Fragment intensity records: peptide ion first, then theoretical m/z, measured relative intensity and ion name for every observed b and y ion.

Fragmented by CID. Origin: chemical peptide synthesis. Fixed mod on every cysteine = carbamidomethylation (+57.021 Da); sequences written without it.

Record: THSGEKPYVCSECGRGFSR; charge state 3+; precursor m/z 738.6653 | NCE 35
{205.113, 2}[y3++] {233.624, 6}[y4++] {239.114, 188}[b2]
{262.151, 7}[y2] {311.675, 20}[y5++] {326.146, 63}[b3]
{340.185, 26}[y6++] {369.182, 3}[b7++] {383.167, 8}[b4]
{409.219, 22}[y3] {420.201, 136}[y7++] {450.714, 4}[b8++]
{466.241, 52}[y4] {500.248, 18}[b9++] {512.210, 103}[b5]
{528.238, 32}[y9++] {580.264, 47}[b10++] {608.253, 53}[y10++]
{622.342, 23}[y5] {623.780, 49}[b11++] {640.305, 135}[b6]
{679.363, 53}[y6] {688.301, 17}[b12++] {739.319, 4}[y12++]
{768.316, 22}[b13++] {787.846, 999}[y13++] {796.827, 24}[b14++]
{851.893, 572}[y14++] {874.878, 31}[b15++] {900.421, 16}[b8]
{916.414, 68}[y15++] {968.437, 4}[y8] {976.923, 21}[b17++]
{1055.469, 10}[y9] {1056.971, 9}[y18++] {1159.520, 8}[b10]
{1215.499, 17}[y10] {1246.552, 5}[b11] {1314.568, 13}[y11]
{1375.595, 15}[b12]

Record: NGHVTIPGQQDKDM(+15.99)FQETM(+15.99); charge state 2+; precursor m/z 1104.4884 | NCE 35
{309.131, 1}[b3] {396.144, 5}[y3] {408.199, 44}[b4]
{509.247, 62}[b5] {524.202, 27}[y4] {622.331, 310}[b6]
{671.271, 14}[y5] {719.383, 9}[b7] {769.357, 21}[b14++]
{776.405, 13}[b8] {793.827, 9}[y13++] {818.306, 30}[y6]
{842.891, 46}[b15++] {850.369, 8}[y14++] {904.464, 33}[b9]
{906.920, 72}[b16++] {933.333, 15}[y7] {950.427, 10}[y16++]
{971.442, 153}[b17++] {1018.956, 240}[y17++] {1021.965, 185}[b18++]
{1032.522, 33}[b10] {1047.467, 44}[y18++] {1061.428, 92}[y8]
{1147.549, 76}[b11] {1176.455, 40}[y9] {1275.644, 39}[b12]
{1304.513, 12}[y10] {1390.671, 74}[b13] {1432.572, 6}[y11]
{1489.593, 25}[y12] {1537.706, 22}[b14] {1586.646, 999}[y13]
{1684.775, 48}[b15] {1699.730, 61}[y14] {1800.778, 81}[y15]
{1812.833, 25}[b16] {1899.846, 31}[y16] {1941.876, 11}[b17]

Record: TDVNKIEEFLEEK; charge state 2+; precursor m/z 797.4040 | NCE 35
{276.155, 108}[y2] {316.150, 66}[b3] {336.190, 4}[b6++]
{397.700, 23}[y6++] {405.198, 85}[y3] {430.193, 80}[b4]
{462.221, 4}[y7++] {518.282, 115}[y4] {538.767, 35}[b9++]
{558.288, 134}[b5] {582.811, 52}[y9++] {595.309, 10}[b10++]
{639.832, 140}[y10++] {665.350, 318}[y5] {671.372, 317}[b6]
{689.367, 478}[y11++] {724.351, 39}[b12++] {746.880, 97}[y12++]
{800.415, 15}[b7] {923.436, 844}[y7] {929.457, 166}[b8]
{1036.520, 999}[y8] {1076.526, 73}[b9] {1164.615, 189}[y9]
{1189.610, 119}[b10] {1278.658, 169}[y10] {1318.652, 172}[b11]
{1377.726, 22}[y11] {1447.695, 67}[b12]

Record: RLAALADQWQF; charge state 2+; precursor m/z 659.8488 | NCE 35
{263.179, 18}[b5++] {270.192, 15}[b2] {294.145, 99}[y2]
{341.230, 80}[b3] {356.211, 8}[b7++] {412.267, 112}[b4]
{420.240, 16}[b8++] {480.224, 107}[y3] {513.280, 450}[b9++]
{525.351, 306}[b5] {577.309, 999}[b10++] {596.388, 300}[b6]
{608.283, 64}[y4] {711.415, 144}[b7] {723.310, 93}[y5]
{794.347, 105}[y6] {839.473, 449}[b8] {907.431, 76}[y7]
{978.468, 54}[y8] {1025.553, 333}[b9] {1049.505, 18}[y9]
{1153.611, 71}[b10] {1162.589, 1}[y10]

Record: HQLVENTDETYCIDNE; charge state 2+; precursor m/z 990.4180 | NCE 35
{377.130, 165}[y3] {379.209, 71}[b3] {469.222, 11}[b8++]
{478.277, 323}[b4] {490.214, 195}[y4] {584.267, 16}[b10++]
{607.320, 190}[b5] {650.245, 991}[y5] {721.363, 312}[b6]
{745.814, 300}[b12++] {802.357, 496}[b13++] {813.308, 749}[y6]
{822.410, 409}[b7] {914.356, 831}[y7] {916.891, 999}[b15++]
{937.437, 462}[b8]